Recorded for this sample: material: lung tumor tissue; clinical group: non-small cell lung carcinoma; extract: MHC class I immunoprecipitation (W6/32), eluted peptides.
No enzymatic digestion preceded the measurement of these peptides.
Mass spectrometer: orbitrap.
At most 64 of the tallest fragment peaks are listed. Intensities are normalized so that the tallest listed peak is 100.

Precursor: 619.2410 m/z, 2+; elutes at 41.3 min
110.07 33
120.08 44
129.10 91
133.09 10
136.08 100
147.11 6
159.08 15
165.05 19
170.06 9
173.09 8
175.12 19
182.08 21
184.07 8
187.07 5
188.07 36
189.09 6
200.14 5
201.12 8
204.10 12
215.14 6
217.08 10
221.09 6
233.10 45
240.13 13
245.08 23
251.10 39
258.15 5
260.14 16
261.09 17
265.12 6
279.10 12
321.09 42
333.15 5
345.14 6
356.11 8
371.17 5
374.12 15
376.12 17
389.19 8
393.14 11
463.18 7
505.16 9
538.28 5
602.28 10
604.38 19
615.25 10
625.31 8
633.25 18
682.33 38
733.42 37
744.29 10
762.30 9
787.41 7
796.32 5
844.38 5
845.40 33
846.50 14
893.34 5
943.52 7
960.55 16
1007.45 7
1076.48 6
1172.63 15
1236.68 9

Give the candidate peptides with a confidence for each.
MEDEMKEYY
Conf.: very high
Lower-ranked matches: n/a

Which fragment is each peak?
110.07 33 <?>
120.08 44 <?>
129.10 91 <?>
133.09 10 <?>
136.08 100 <imm Y>
147.11 6 <?>
159.08 15 <?>
165.05 19 <?>
170.06 9 <?>
173.09 8 <?>
175.12 19 <?>
182.08 21 <y1>
184.07 8 <?>
187.07 5 <?>
188.07 36 <?>
189.09 6 <?>
200.14 5 <?>
201.12 8 <?>
204.10 12 <?>
215.14 6 <?>
217.08 10 <?>
221.09 6 <?>
233.10 45 <a2>
240.13 13 <?>
245.08 23 <?>
251.10 39 <?>
258.15 5 <?>
260.14 16 <?>
261.09 17 <b2>
265.12 6 <?>
279.10 12 <?>
321.09 42 <?>
333.15 5 <?>
345.14 6 <y2>
356.11 8 <internal EDE-H2O>
371.17 5 <internal EMK-H2O>
374.12 15 <internal EDE>
376.12 17 <b3>
389.19 8 <internal EMK>
393.14 11 <?>
463.18 7 <?>
505.16 9 <b4>
538.28 5 <?>
602.28 10 <y4>
604.38 19 <?>
615.25 10 <?>
625.31 8 <?>
633.25 18 <?>
682.33 38 <?>
733.42 37 <?>
744.29 10 <?>
762.30 9 <?>
787.41 7 <?>
796.32 5 <?>
844.38 5 <?>
845.40 33 <?>
846.50 14 <?>
893.34 5 <b7>
943.52 7 <?>
960.55 16 <?>
1007.45 7 <?>
1076.48 6 <?>
1172.63 15 <?>
1236.68 9 <?>

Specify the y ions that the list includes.
y1, y2 and y4.